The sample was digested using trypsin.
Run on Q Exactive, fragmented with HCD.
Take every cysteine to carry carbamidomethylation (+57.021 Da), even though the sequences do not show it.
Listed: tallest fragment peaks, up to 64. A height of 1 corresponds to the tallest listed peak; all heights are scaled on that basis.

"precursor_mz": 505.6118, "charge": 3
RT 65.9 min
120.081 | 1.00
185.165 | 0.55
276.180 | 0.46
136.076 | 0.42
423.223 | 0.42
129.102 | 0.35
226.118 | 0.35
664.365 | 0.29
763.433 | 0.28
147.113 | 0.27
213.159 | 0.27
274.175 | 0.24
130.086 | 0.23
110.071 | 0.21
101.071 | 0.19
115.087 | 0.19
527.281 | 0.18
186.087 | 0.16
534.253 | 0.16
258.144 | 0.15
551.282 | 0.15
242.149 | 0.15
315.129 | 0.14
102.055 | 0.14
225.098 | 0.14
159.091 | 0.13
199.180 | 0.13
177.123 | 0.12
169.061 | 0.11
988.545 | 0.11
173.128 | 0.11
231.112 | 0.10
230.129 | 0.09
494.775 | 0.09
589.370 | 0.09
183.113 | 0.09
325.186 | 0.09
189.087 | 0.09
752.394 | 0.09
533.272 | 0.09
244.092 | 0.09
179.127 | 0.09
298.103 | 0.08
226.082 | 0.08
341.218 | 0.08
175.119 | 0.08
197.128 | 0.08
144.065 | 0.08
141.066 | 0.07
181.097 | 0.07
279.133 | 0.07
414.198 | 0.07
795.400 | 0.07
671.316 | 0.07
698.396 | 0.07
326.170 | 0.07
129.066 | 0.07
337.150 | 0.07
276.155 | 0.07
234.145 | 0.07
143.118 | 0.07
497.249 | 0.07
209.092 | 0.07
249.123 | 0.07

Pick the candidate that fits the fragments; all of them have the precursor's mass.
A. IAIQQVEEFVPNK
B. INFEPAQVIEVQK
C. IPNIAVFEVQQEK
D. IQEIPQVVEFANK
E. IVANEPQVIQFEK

E
The b and y ions that match come to 1 for A, 1 for B, 3 for C, 2 for D and 11 for E.

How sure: near certain
Annotation:
- 147.11: y1+
- 276.16: y2+
- 423.22: y3+
- 551.28: y4+
- 664.37: y5+
- 763.43: y6+
- 988.55: y8+
- 494.78: y8++
- 213.16: b2+
- 527.28: b5+
- 752.39: b7+
- 129.10: y1-H2O+
- 130.09: y1-NH3+
- 258.14: y2-H2O+
- 533.27: y4-H2O+
- 534.25: y4-NH3+
- 185.17: a2+
- 186.09: internal AN
- 226.08: internal NE-H2O
- 226.12: internal PQ
- 242.15: internal IQ
- 244.09: internal NE
- 315.13: internal ANE
- 325.19: internal PQV
- 341.22: internal QVI
- 414.20: internal VANE
- 101.07: immonium Q
- 102.06: immonium E
- 120.08: immonium F